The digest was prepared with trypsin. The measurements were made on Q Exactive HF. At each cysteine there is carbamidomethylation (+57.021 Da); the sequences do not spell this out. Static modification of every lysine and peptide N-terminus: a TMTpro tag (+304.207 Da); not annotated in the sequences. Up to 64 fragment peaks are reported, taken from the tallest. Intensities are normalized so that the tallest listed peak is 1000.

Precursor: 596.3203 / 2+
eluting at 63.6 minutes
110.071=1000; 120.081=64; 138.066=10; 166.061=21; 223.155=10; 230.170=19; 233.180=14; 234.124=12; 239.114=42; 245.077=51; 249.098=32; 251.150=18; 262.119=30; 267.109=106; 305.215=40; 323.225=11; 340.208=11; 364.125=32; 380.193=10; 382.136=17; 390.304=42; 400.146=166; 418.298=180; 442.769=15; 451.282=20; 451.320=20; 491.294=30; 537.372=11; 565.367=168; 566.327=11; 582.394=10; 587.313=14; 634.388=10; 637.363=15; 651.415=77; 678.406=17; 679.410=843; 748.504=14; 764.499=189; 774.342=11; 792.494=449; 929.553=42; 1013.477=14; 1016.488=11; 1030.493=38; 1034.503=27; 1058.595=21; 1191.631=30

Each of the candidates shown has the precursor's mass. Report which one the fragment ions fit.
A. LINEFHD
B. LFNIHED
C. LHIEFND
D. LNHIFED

Best fit: B

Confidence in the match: 99%
Labelled peaks: 110.071 H immonium; 679.410 b3; 792.494 b4; 764.499 a4; 418.298 b1; 565.367 b2; 400.146 y3; 267.109 int. HE; 651.415 a3; 120.081 F immonium; 245.077 y2-H2O; 239.114 int. HE-CO; 390.304 a1; 929.553 b5; 305.215 tag ion; 249.098 int. HE-H2O; 262.119 int. FN; 1191.631 precursor; 1058.595 b6; 251.150 int. IH; 382.136 y3-H2O; 587.313 precursor-H2O(2+); 234.124 int. FN-CO; 537.372 a2; 774.342 y6; 380.193 int. IHE; 223.155 int. IH-CO